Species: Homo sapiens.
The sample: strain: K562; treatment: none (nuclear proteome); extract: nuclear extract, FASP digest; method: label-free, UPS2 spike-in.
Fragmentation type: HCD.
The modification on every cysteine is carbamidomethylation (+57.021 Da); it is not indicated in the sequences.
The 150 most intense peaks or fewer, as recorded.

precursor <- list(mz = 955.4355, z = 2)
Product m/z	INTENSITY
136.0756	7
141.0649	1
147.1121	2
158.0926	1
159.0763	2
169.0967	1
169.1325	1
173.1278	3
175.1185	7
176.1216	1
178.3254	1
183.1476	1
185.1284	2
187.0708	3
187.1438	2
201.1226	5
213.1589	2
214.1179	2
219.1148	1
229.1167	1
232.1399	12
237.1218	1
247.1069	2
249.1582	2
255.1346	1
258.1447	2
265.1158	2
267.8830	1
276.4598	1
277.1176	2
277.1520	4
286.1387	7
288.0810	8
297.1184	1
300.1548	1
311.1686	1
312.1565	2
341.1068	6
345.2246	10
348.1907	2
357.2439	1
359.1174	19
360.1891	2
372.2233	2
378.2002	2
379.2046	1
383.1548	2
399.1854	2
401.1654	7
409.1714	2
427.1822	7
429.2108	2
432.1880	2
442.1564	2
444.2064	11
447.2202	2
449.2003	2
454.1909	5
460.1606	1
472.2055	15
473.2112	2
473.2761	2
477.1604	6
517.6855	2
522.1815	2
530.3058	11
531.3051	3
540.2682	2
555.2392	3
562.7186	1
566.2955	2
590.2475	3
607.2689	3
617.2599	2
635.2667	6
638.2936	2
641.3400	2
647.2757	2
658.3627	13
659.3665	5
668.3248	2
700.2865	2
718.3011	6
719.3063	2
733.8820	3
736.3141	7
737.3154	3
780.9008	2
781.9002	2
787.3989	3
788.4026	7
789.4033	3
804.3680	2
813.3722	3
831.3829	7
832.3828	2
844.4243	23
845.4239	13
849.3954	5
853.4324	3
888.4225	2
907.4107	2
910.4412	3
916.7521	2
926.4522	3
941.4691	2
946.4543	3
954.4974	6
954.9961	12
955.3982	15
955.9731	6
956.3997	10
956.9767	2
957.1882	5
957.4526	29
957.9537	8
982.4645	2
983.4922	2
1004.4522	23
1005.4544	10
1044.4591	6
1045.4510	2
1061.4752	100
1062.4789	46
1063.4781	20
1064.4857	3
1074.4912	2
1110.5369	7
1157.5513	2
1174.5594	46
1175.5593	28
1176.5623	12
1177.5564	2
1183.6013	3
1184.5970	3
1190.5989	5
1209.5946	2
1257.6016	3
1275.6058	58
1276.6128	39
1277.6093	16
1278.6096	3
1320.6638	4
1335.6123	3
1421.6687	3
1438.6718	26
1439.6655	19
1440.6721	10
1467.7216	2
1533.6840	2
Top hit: ADGDLYTLGCGEQGQLGR (0.99)
Mods: only the fixed ones
Elemental formula: C78H124N24O30S
Calculated mass: 1908.8636 Da
Precursor mass error: -3.7 ppm
Explained intensity: 74%
Cleavages seen: 15 of 17
Species: Homo sapiens
Ion assignments: 175.1185 y1 | 232.1399 y2 | 345.2246 y3 | 473.2761 y4 | 530.3058 y5 | 658.3627 y6 | 787.3989 y7 | 844.4243 y8 | 1004.4522 y9 | 1061.4752 y10 | 1174.5594 y11 | 1275.6058 y12 | 1438.6718 y13 | 187.0708 b2 | 359.1174 b4 | 472.2055 b5 | 635.2667 b6 | 736.3141 b7 | 849.3954 b8 | 158.0926 y1-NH3 | 641.3400 y6-NH3 | 1044.4591 y10-NH3 | 1257.6016 y12-H2O | 341.1068 b4-H2O | 454.1909 b5-H2O | 617.2599 b6-H2O | 718.3011 b7-H2O | 831.3829 b8-H2O | 159.0763 a2 | 444.2064 a5 | 607.2689 a6 | 201.1226 internal DL-CO | 229.1167 internal DL | 237.1218 internal YT-CO | 247.1069 internal YT-H2O | 249.1582 internal LY-CO | 265.1158 internal YT | 277.1520 internal LY | 286.1387 internal GDL | 288.0810 internal DGD | 360.1891 internal LYT-H2O | 378.2002 internal LYT | 401.1654 internal DGDL | 432.1880 internal TLGC | 449.2003 internal GDLY | 136.0756 immonium Y | 176.1216 y1 isotope | 473.2112 b5 isotope | 531.3051 y5 isotope | 659.3665 y6 isotope | 719.3063 b7-H2O isotope | 737.3154 b7 isotope | 832.3828 b8-H2O isotope | 845.4239 y8 isotope | 1005.4544 y9 isotope | 1062.4789 y10 isotope | 1063.4781 y10 2nd isotope | 1064.4857 y10 3rd isotope | 1175.5593 y11 isotope | 1176.5623 y11 2nd isotope | 1177.5564 y11 3rd isotope | 1276.6128 y12 isotope | 1277.6093 y12 2nd isotope | 1278.6096 y12 3rd isotope | 1439.6655 y13 isotope | 1440.6721 y13 2nd isotope